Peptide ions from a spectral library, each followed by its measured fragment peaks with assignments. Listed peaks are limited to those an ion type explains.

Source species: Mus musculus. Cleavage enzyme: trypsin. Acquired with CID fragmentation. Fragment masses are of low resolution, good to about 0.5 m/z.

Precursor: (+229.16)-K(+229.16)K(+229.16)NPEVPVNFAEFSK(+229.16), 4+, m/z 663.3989
{1021.4, 14} "b12++"
{956.9, 13} "b11++"
{921.3, 7} "b10++"
{847.7, 6} "b9++"
{790.8, 5} "b8++"
{759.3, 48} "b14+++"
{740.4, 4} "y4 13C"
{739.3, 12} "y4"
{730.3, 65} "b13+++"
{692.8, 6} "b6++"
{681.3, 100} "b12+++"
{638.3, 58} "b11+++"
{614.7, 23} "b10+++"
{610.7, 28} "y3"
{464.5, 4} "y2 13C"
{463.4, 29} "y2"
{377.5, 2} "y1 13C"
{376.5, 17} "y1"
{305.9, 2} "y3++"
Estimated confidence: very high, 99%